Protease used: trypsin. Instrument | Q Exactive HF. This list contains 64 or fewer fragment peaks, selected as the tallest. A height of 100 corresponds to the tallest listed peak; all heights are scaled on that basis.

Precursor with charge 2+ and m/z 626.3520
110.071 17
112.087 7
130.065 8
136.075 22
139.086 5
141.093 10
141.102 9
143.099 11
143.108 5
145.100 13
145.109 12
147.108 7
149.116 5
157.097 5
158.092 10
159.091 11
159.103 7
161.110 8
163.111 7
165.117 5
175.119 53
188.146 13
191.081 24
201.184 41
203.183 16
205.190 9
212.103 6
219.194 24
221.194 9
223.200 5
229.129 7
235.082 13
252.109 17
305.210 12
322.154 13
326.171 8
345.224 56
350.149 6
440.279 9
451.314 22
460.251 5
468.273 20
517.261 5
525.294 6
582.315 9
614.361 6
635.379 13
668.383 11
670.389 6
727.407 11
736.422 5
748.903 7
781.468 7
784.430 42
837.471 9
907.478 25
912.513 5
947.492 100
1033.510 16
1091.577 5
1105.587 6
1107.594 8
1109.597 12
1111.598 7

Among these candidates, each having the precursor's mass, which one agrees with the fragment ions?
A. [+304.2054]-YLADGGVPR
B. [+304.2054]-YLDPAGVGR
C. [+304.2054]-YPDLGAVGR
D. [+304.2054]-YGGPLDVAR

Option D: [+304.2054]-YGGPLDVAR.

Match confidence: confident
Fragment assignments: imm R-NH3 (112.09), imm Y (136.08), y1-NH3 (158.09), y1 (175.12), internal-GGP (212.10), y2-NH3 (229.13), tag ion (305.21), internal-PLD (326.17), y3 (345.22), a1 (440.28), y4 (460.25), b1 (468.27), b2 (525.29), b3 (582.32), y6 (670.39), y7 (727.41), y8 (784.43), b6 (907.48)